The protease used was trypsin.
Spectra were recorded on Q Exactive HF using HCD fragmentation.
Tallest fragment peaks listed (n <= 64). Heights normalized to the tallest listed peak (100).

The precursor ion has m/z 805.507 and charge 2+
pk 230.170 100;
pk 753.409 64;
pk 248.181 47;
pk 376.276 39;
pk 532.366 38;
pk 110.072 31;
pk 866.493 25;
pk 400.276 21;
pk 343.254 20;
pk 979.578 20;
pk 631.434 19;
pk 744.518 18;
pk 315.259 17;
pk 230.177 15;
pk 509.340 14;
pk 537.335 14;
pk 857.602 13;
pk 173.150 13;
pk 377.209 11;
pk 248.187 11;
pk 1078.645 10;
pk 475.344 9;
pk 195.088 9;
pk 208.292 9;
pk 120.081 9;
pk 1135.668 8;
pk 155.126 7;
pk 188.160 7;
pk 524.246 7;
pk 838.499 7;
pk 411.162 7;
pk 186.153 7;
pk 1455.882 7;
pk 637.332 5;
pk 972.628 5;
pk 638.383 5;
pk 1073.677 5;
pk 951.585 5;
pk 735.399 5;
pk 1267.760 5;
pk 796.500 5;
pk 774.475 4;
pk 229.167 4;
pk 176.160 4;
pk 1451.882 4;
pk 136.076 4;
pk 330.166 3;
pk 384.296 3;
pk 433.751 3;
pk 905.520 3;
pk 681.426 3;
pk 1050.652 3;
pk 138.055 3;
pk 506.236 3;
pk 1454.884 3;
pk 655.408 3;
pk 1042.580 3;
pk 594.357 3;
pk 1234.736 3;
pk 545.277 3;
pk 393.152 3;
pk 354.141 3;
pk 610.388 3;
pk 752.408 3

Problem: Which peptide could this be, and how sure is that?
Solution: [TMT6plex]-LGHTDILVGVK[TMT6plex] 0.99

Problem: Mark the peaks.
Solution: 376.276 [y1], 475.344 [y2], 532.366 [y3], 631.434 [y4], 744.518 [y5], 857.602 [y6], 972.628 [y7], 1073.677 [y8], 1267.760 [y10], 343.254 [b1], 400.276 [b2], 537.335 [b3], 638.383 [b4], 753.409 [b5], 377.209 [b5^2], 866.493 [b6], 433.751 [b6^2], 979.578 [b7], 1078.645 [b8], 1135.668 [b9], 1234.736 [b10], 735.399 [b5-H2O], 315.259 [a1], 509.340 [a3], 610.388 [a4], 838.499 [a6], 951.585 [a7], 1050.652 [a8], 796.500 [parent-H2O^2], 195.088 [internal-GH], 330.166 [internal-TDI], 354.141 [internal-HTD], 411.162 [internal-GHTD], 110.072 [imm(H)], 230.170 [intact tag]

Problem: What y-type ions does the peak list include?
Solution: y1, y2, y3, y4, y5, y6, y7, y8 and y10.

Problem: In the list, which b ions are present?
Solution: b1, b2, b3, b4, b5, b6, b7, b8, b9 and b10.